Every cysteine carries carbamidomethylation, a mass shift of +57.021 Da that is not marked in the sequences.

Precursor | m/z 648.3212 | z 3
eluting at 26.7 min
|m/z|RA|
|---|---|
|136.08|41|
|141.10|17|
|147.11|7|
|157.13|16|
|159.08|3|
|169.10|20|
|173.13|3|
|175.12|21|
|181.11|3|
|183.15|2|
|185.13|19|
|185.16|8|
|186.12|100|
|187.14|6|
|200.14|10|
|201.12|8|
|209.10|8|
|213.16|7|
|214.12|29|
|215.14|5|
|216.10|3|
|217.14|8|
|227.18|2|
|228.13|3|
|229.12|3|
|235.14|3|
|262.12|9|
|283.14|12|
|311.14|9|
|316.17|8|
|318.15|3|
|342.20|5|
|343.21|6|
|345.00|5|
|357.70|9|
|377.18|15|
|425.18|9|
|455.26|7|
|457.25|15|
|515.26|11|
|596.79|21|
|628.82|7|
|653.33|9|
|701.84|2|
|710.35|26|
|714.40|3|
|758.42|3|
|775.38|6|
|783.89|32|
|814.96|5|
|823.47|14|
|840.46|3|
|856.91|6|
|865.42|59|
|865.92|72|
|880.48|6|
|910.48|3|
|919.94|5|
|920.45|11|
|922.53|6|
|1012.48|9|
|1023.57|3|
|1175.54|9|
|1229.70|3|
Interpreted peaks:
136.08  immonium Y
141.10  int PA-CO
169.10  int PA
175.12  y1+
186.12  a2+
200.14  int NI-CO
214.12  b2+
228.13  int NI
262.12  int FN
283.14  int YF-CO
311.14  int YF
357.70  y6++
377.18  b3+
425.18  int YFN
457.25  y4+
515.26  y9++
596.79  y10++
653.33  y11++
701.84  y12-NH3++
710.35  y12++
714.40  y6+
775.38  y13-NH3++
783.89  y13++
856.91  y14-NH3++
865.42  y14++
865.92  y14++ 13C
1012.48  y9-NH3+
1175.54  y10-NH3+
Candidate: NVYFNIYGEETRPANR [99%]
Molecular formula: C86H127N25O27; Backbone bonds with an ion: 9 of 15; Protein's organism: Roseburia intestinalis; Neutral mass: 1941.942 Da

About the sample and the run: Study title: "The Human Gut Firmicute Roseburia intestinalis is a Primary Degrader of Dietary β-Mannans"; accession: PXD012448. Organism(s): Roseburia intestinalis L1-82. The protease here was trypsin. Mass spectrometer Q Exactive, fragmentation HCD.